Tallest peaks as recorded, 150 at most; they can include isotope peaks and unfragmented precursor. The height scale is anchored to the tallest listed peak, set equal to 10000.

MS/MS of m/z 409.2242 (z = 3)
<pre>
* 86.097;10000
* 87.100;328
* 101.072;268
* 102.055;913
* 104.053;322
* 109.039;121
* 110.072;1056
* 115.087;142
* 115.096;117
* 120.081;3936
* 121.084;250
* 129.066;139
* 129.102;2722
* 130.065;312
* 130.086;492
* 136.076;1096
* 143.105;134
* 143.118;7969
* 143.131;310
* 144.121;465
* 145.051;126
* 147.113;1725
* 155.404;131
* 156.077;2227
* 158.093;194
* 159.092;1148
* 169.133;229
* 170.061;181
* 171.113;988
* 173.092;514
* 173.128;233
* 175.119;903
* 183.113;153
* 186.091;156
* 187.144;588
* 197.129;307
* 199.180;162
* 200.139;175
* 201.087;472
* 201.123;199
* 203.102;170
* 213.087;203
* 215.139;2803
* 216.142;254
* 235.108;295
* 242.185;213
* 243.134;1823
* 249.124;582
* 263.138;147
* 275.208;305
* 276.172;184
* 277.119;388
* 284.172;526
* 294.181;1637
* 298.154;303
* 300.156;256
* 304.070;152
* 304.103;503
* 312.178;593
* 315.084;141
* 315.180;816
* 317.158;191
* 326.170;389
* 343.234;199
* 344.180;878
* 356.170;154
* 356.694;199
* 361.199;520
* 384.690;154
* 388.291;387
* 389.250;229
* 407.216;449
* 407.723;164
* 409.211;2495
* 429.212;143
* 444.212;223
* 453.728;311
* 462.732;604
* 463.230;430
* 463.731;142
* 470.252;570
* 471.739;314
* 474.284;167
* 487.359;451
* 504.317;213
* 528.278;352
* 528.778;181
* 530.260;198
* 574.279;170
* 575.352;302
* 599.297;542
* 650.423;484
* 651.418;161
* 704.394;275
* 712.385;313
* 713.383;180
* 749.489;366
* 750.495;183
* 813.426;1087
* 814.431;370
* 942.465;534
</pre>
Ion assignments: 156.077 = y1 +H, 284.172 = y2 +K, 470.252 = y3 +W, 599.297 = y4 +E, 712.385 = y5 +L, 356.694 = y5(2+), 813.426 = y6 +T, 407.216 = y6(2+), 942.465 = y7 +E, 471.739 = y7(2+), 528.278 = y8(2+) +I, 171.113 = b2 +GI, 462.732 = y7-H2O(2+), 143.118 = a2, 187.144 = internal TL-CO, 197.129 = internal TL-H2O, 215.139 = internal TL, 243.134 = internal IE, 315.180 = internal WK, 326.170 = internal IET-H2O, 344.180 = internal IET, 429.212 = internal LEW, 530.260 = internal TLEW, 86.097 = imm(L/I), 102.055 = imm(E), 110.072 = imm(H), 159.092 = imm(W), 87.100 = imm(L/I)+i, 144.121 = a2+i, 216.142 = internal TL+i, 463.230 = y7-H2O(2+)+i, 463.731 = y7-H2O(2+)+2i, 528.778 = y8(2+)+i, 713.383 = y5+i, 814.431 = y6+i
Likeliest peptide: GIIETLEWKH (confidence 99%)
Formula: C57H88N14O16
Calculated monoisotopic mass: 1224.6503 Da
Explained intensity: 57%
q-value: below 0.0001
Order taken from the database: G1-I2

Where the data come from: Sample from Maribacter sp. MAR_2009_72. Sample details: strain: MAR_2009_72 (DSM 29384); material: cells; medium: HaHa_100V with 0.3 g/L casamino acids; treatment: galactose; dose: 2 g/L; time: harvest at OD600 0.25. Peptides were generated by digestion with trypsin. The spectra come from Q Exactive HF, and fragmentation was by HCD.